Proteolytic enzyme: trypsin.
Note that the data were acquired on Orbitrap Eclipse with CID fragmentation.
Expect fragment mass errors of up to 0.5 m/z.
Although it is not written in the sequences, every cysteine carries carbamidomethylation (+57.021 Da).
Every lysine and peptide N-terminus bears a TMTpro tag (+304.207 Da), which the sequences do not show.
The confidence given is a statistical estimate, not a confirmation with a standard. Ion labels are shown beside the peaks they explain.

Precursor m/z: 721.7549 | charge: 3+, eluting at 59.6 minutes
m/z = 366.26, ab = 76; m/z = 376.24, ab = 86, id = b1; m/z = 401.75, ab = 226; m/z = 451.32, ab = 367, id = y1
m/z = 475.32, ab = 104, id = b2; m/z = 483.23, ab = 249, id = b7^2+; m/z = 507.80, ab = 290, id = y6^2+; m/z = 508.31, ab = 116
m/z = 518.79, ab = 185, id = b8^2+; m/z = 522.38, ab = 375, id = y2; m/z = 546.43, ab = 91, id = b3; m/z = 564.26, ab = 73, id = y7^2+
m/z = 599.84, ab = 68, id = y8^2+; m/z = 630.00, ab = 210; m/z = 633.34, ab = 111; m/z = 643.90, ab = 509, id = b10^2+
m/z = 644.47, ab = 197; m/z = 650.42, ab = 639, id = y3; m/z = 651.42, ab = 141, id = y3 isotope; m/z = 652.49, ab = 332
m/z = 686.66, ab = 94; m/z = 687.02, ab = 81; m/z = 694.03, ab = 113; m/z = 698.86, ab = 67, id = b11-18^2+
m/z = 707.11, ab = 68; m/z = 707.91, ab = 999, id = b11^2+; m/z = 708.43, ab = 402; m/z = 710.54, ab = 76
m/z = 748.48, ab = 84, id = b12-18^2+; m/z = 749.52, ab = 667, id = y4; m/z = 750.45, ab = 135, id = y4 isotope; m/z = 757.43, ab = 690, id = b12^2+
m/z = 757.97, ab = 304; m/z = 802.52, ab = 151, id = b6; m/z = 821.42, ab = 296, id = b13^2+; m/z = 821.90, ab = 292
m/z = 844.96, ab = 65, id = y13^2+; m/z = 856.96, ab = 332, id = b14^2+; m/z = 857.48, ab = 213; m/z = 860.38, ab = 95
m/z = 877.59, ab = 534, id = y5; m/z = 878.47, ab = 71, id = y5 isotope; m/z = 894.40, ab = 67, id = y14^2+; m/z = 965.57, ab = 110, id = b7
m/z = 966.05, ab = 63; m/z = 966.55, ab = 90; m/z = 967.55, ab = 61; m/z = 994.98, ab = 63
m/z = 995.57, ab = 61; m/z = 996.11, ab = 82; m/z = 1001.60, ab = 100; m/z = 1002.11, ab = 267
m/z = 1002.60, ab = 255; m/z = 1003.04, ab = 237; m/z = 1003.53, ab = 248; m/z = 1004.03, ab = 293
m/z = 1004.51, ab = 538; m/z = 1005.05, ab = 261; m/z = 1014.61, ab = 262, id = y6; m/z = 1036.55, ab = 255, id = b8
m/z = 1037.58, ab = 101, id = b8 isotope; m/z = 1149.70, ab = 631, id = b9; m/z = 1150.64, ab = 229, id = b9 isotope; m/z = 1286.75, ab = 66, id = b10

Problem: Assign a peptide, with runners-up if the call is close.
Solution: {"AVAGQAYALHQVQAK": "high, 99%"}